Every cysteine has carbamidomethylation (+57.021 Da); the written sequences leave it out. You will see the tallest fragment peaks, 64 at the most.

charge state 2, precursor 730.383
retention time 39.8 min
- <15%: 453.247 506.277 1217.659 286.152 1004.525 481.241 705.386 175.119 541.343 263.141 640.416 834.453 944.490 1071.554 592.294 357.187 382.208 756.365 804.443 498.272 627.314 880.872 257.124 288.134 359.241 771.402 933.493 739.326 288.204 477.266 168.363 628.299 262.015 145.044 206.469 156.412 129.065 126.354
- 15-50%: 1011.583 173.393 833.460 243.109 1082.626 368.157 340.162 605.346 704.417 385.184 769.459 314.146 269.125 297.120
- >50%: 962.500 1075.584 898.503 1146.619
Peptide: AGNAALEEVVM(+15.99)ALR
Estimated probability: 99%
Molecular formula: C61H106N18O21S | Intensity explained: 76% | Source protein: 2-isopropylmalate synthase (leuA1, A0A0D8FWY0) | Protein positions: 234-247 | Order not shown by the fragments: A1-G2
Ion assignments: 962.500 (y8), 1075.584 (y9), 898.503 (y8-CH4SO), 1146.619 (y10), 1011.583 (y9-CH4SO), 833.460 (y7), 243.109 (b3), 1082.626 (y10-CH4SO), 368.157 (b5-NH3), 605.346 (y5), 704.417 (y6), 385.184 (b5), 769.459 (y7-CH4SO), 314.146 (b4), 297.120 (b4-NH3), 506.277 (y4), 1217.659 (y11), 286.152 (a4), 481.241 (b6-NH3), 175.119 (y1), 640.416 (y6-CH4SO), 944.490 (y8-H2O), 357.187 (a5), 756.365 (b8), 498.272 (b6), 627.314 (b7), 257.124 (int. NAA), 359.241 (y3), 739.326 (b8-NH3), 288.204 (y2), 129.065 (b2)

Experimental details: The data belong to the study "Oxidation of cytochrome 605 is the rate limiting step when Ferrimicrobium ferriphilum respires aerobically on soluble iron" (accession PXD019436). Source organism: Ferrimicrobium acidiphilum DSM 19497. Sample details: run type: fraction series; strain: DSM 19497; material: cells; fraction: basic reverse phase fraction 10. Peptides were generated by digestion with trypsin. Data were collected with HCD fragmentation on Orbitrap Fusion.